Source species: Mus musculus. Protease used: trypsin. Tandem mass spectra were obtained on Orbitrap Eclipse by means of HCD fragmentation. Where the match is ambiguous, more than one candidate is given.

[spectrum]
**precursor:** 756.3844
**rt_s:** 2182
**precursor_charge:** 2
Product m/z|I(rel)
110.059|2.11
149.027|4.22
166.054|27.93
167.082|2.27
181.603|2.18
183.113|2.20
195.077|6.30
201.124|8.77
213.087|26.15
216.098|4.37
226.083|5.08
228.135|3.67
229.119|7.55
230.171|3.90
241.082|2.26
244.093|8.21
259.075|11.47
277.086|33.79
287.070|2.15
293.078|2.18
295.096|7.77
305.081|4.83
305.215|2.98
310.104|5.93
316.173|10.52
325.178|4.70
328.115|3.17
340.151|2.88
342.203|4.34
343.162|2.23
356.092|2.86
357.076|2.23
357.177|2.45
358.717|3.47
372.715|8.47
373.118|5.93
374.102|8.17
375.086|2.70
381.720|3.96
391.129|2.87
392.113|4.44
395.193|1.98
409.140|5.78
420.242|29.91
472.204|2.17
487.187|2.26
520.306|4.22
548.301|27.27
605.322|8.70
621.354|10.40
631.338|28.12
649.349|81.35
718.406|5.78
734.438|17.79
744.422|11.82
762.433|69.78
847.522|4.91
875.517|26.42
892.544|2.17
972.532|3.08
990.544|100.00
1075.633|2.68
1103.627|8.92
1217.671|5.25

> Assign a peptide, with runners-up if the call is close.
- (+304.21)-DQTLLDLNEM(+15.99): near certain, 99%

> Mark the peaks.
166.054 → y1
201.124 → internal LD-CO
216.098 → internal NE-CO
226.083 → internal NE-H2O
228.135 → internal LN
229.119 → internal LD
244.093 → internal NE
277.086 → y2-H2O
295.096 → y2
305.215 → whole tag
342.203 → internal LLD
343.162 → internal DLN
357.177 → internal LNE
391.129 → y3-H2O
392.113 → y3-NH3
409.140 → y3
420.242 → b1
472.204 → internal DLNE
520.306 → a2
548.301 → b2
621.354 → a3
631.338 → b3-H2O
649.349 → b3
734.438 → a4
744.422 → b4-H2O
762.433 → b4
847.522 → a5
875.517 → b5
972.532 → b6-H2O
990.544 → b6
1075.633 → a7
1103.627 → b7
1217.671 → b8

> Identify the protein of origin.
Tropomyosin 3, related sequence 7 (Tpm3-rs7, D3Z2H9), residues 239 to 248 (other genes whose proteins hold it: 1).

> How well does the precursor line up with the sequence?
A theoretical m/z of 756.3828 puts the error at +2.2 ppm.